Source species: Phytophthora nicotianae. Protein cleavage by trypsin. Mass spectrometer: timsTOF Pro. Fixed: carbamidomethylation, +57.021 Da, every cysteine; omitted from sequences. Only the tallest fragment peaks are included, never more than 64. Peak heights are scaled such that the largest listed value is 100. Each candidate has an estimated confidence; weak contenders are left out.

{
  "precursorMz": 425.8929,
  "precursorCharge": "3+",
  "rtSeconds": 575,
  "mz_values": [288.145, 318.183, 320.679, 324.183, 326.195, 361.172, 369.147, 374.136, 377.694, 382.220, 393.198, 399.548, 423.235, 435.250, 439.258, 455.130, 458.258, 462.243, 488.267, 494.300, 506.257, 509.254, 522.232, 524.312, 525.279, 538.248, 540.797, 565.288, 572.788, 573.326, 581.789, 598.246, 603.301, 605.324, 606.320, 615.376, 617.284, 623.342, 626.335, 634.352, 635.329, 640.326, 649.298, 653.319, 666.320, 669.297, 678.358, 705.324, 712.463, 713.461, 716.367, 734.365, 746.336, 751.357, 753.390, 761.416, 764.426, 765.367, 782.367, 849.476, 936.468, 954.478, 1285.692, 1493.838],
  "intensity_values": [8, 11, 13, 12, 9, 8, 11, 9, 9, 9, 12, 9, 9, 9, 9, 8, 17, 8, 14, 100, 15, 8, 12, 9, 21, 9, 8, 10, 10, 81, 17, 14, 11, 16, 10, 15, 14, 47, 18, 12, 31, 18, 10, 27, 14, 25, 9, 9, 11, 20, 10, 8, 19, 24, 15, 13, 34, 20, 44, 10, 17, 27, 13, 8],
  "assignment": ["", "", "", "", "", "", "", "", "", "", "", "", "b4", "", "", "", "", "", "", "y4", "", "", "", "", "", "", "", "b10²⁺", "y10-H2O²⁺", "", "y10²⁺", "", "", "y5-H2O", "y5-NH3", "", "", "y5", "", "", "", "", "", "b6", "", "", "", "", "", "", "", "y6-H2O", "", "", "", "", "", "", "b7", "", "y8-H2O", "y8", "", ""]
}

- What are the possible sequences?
  * LAHTTEELYAK, high

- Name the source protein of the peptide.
  Amidase domain-containing protein (L915_11470, W2GJP1), residues 587 to 597; number of other genes with the same peptide: 1.

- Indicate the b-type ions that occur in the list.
  b4, b6, b7 and b10.